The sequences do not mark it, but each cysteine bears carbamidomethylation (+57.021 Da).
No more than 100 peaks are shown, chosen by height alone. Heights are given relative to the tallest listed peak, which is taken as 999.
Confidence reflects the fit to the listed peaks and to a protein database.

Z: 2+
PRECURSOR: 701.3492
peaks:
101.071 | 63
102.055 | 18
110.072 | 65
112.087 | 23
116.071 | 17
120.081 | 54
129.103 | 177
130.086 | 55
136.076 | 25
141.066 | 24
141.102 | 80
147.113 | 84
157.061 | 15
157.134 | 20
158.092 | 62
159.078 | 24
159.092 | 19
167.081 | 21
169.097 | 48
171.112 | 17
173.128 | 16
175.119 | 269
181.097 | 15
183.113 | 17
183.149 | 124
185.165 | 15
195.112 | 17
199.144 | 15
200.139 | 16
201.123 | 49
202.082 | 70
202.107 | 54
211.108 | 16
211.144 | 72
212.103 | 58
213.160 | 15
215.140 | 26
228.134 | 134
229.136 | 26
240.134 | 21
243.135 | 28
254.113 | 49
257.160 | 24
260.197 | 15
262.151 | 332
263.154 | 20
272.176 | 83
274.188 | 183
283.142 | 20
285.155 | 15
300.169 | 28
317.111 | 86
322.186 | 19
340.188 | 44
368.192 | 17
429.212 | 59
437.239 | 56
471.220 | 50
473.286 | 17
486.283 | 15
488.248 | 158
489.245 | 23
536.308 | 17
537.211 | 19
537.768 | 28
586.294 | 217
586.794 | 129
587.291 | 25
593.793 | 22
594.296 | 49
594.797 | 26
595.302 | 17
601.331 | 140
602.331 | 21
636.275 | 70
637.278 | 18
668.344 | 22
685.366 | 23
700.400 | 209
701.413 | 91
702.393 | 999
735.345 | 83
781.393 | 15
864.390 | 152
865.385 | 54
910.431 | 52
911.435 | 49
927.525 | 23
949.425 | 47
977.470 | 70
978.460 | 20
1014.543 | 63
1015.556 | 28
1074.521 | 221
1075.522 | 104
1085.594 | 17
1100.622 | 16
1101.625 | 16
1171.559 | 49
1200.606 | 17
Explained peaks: 175.119: y1; 488.248: y4; 601.331: y5; 927.525: y8; 1085.594: y10; 202.082: b2; 317.111: b3; 158.092: y1-NH3; 471.220: y4-NH3; 102.055: immonium E; 112.087: immonium R-NH3; 602.331: y5 isotope
Candidate sequences:
* SNDASNLVLPSER | very likely
Modifications: none
Molecular formula: C57H96N18O23
Bond coverage: 6 of 12
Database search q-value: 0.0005
Order not shown by the fragments: S1-N2, A4-S5, N6-V8, P10-E12
Likely interfering peptide: ASAPPIEVVCDSR, 2+, precursor 700.85. Ions: 159.078: b2; 262.151: y2; 537.211: y4; 636.275: y5; 735.345: y6; 864.390: y7; 977.470: y8; 1074.521: y9

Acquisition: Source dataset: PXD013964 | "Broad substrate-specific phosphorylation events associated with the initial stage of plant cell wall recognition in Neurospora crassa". Origin (species): Neurospora crassa. Sample details: strain: FGSC 2489; genotype: wild type; medium: Vogel's salts, pre-grown on 2% sucrose; treatment: D-galacturonic acid + L-rhamnose; dose: 1 mM each; time: 2 minute. The digesting enzyme was trypsin. Instrument: Q Exactive.